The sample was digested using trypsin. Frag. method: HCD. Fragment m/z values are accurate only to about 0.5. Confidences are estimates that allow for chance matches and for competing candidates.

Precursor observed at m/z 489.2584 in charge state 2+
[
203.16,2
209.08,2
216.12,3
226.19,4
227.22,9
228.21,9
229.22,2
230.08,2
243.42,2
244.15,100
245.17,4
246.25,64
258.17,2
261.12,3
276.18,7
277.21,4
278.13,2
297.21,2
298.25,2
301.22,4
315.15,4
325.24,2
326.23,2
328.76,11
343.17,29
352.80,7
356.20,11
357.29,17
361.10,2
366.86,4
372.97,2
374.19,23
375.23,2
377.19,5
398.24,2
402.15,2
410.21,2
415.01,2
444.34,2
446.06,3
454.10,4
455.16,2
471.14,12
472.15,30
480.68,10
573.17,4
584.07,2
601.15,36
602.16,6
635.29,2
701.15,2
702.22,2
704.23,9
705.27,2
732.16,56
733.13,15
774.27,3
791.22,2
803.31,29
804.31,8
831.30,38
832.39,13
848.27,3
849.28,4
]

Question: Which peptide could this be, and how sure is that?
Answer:
#1 SVREEMVK, 99%

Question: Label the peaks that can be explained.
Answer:
y2-H2O+ or b4-NH3++	228.21
y2+	246.25
a3+	315.15
b3-H2O+	325.24
b3+	343.17
y3+	377.19
b4-H2O+	454.10
b4+	472.15
a5+	573.17
b5+	601.15
b5+ isotope	602.16
a6+	704.23
b6+	732.16
b6+ isotope	733.13
y6-NH3+	774.27
a7+	803.31
b7+	831.30
b7+ isotope	832.39